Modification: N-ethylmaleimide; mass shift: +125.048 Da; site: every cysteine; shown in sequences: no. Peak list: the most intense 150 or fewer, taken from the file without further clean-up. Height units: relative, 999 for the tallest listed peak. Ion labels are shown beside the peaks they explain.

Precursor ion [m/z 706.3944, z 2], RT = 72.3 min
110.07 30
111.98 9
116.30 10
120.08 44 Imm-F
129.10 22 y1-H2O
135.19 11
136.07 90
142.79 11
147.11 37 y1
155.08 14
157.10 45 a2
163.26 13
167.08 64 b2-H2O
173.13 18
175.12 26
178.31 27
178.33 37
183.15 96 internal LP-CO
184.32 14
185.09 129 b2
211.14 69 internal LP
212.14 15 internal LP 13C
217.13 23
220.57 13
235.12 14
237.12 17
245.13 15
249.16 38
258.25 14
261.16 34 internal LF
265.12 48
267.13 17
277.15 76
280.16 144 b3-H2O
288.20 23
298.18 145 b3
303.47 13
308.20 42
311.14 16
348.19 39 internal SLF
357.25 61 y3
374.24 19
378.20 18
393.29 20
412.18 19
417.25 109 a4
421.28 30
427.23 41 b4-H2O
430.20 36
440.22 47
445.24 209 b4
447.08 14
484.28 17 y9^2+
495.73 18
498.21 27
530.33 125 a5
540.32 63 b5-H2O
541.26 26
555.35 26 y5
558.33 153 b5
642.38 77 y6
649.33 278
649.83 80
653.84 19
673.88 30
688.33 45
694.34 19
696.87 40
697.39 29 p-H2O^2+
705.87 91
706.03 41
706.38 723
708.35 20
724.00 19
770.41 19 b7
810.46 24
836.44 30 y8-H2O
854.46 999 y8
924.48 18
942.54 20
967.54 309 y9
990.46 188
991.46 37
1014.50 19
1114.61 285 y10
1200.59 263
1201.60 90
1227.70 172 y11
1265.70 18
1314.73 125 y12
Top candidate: PSLFLPDSPTPIK
Estimated confidence: moderate
Competing matches: PSLFLPDSPTPLK (very low)
The I/L forms fit the peaks equally well.
Precursor neutral mass: 1410.774 Da

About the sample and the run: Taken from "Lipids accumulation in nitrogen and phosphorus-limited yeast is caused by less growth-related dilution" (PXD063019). The study covers Yarrowia lipolytica and Rhodotorula toruloides. Sample conditions: strain: IFO0880; material: cells; method: label-free data-dependent acquisition, Orbitrap Fusion Lumos. Protease: trypsin. The technique used to fragment the peptides was HCD.